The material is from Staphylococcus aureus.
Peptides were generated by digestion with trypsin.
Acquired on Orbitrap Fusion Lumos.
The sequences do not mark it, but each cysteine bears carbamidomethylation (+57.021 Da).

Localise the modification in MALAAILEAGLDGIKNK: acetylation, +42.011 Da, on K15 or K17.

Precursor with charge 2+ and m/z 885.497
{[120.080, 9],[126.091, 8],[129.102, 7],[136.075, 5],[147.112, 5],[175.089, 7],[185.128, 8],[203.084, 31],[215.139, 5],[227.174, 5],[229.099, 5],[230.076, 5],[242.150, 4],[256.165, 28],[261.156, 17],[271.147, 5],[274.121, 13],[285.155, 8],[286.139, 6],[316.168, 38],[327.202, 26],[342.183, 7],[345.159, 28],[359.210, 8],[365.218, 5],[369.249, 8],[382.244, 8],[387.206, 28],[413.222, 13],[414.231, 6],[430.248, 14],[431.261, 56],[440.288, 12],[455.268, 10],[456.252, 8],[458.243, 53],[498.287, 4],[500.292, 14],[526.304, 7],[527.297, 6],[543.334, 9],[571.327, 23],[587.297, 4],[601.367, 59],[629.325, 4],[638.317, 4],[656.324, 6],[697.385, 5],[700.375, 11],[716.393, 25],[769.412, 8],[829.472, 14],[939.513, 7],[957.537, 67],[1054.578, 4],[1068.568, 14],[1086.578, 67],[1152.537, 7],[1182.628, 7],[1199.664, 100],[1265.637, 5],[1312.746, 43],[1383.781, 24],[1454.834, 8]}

The site of modification is K15; the peptide is MALAAILEAGLDGIK[Acetyl]NK. Fits K15, not K17: y_1 at 147.112 and y_2 at 261.156.

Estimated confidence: good, 90%
What each peak is:
126.09 → imm K(ac)-NH3
129.10 → y_1-H2O
147.11 → y_1
175.09 → a_2
185.13 → int. AL
203.08 → b_2
227.17 → int. IL
242.15 → int. AGL
256.17 → int. ALA
261.16 → y_2
285.16 → int. K[Acetyl]N
286.14 → int. GLD
316.17 → b_3
327.20 → int. ALAA
359.21 → a_4
369.25 → int. LAAI
387.21 → b_4
414.23 → y_3-NH3
430.25 → a_5
431.26 → y_3
458.24 → b_5
543.33 → a_6
571.33 → b_6
601.37 → y_5
716.39 → y_6
829.47 → y_7
957.54 → y_9
1068.57 → y_10-H2O
1086.58 → y_10
1182.63 → y_11-NH3
1199.66 → y_11
1312.75 → y_12
1383.78 → y_13